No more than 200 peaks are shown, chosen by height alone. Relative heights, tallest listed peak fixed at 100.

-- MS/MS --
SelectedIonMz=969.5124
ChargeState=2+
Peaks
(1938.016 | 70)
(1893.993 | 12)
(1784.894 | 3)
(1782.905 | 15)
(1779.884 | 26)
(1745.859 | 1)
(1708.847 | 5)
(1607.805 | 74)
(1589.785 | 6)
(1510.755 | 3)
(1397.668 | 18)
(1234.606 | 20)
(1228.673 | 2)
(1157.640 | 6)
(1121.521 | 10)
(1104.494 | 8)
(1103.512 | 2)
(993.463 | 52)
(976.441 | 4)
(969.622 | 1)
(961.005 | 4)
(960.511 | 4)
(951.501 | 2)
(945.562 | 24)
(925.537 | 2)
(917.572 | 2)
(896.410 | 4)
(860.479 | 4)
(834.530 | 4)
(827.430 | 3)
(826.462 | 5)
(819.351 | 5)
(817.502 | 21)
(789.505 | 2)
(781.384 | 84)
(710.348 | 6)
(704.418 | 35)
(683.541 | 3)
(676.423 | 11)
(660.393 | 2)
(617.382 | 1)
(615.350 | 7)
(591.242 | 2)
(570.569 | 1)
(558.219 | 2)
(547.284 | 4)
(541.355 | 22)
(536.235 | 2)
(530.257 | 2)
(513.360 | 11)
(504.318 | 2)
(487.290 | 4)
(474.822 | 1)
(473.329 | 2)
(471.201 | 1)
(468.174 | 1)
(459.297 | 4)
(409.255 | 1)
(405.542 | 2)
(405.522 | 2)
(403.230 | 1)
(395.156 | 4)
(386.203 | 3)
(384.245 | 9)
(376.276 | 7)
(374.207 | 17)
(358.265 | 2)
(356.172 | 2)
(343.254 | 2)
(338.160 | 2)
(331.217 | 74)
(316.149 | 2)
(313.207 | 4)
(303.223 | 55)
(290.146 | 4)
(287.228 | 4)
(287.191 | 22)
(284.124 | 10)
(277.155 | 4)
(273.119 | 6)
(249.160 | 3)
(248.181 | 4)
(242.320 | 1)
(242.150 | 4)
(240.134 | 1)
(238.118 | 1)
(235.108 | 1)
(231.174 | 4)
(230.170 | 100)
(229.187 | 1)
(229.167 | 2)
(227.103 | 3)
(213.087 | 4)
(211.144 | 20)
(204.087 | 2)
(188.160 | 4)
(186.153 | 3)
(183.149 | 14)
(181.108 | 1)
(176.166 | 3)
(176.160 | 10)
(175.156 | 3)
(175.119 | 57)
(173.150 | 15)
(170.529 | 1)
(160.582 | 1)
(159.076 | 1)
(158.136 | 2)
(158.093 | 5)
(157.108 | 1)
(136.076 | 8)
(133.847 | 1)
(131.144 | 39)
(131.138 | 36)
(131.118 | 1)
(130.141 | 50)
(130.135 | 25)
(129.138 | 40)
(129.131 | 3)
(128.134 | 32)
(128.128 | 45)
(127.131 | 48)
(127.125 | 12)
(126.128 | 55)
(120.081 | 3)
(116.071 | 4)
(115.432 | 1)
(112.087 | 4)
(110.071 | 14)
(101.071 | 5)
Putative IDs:
* [TMT6plex]-TPLYLQPDAYGSLDR (99%)
Modified residues: a TMT 6/10/11-plex tag on the N-terminus | Calculated mass: 1937.0097 Da | Precursor mass error: +0.3 ppm | Protein: RelA-associated inhibitor (PPP1R13L, Q8WUF5) | Location: 123-137 | Organism: Homo sapiens | Stretches of unproven order: G11-S12
Peak annotations: immonium Q at 101.07, immonium R-NH3 at 112.09, reporter ion at 126.13, reporter ion at 127.13, reporter ion at 127.13, reporter ion at 128.13, reporter ion at 128.13, reporter ion at 129.13, reporter ion at 129.14, reporter ion at 130.14, reporter ion at 130.14, reporter ion at 131.14, reporter ion at 131.14, immonium Y at 136.08, y1-H2O+ at 157.11, y1-NH3+ at 158.09, y1+ at 175.12, int PL-CO at 183.15, int PL at 211.14, int PD at 213.09, whole tag at 230.17, whole tag isotope at 231.17, int AY at 235.11, int LQ at 242.15, int LY-CO at 249.16, y2-NH3+ at 273.12, int LY at 277.16, int PDA at 284.12, y2+ at 290.15, a1+ at 303.22, int SLD at 316.15, b1+ at 331.22, int PLY at 374.21, y3-NH3+ at 386.20, y3+ at 403.23, int PLYL at 487.29, a3+ at 513.36, y5-NH3+ at 530.26, b3+ at 541.36, y5+ at 547.28, int PDAYGS at 591.24, int PLYLQ at 615.35, a4+ at 676.42, b4+ at 704.42, y6+ at 710.35, y7+ at 781.38, a5+ at 789.51, b5+ at 817.50, y8+ at 896.41, a6+ at 917.57, b6+ at 945.56, parent-H2O++ at 960.51, parent-H2O++ isotope at 961.01, y9-NH3+ at 976.44, y9+ at 993.46, y10-H2O+ at 1103.51, y10-NH3+ at 1104.49, y10+ at 1121.52, b8+ at 1157.64, b9+ at 1228.67, y11+ at 1234.61, y12+ at 1397.67, y13+ at 1510.76, y14-H2O+ at 1589.79, y14+ at 1607.81, parent+ at 1938.02

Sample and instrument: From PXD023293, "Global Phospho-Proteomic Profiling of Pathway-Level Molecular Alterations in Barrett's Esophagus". This sample is of Homo sapiens origin. Conditions of this sample: material: esophageal biopsy; multiplexed: Barrett's esophagus, paired adjacent normal and non-Barrett's control biopsies. Protein digestion was performed with trypsin. Tandem mass spectra were obtained on Q Exactive HF-X. Multiply charged fragments may be listed at their singly charged m/z, since the data were charge-deconvoluted.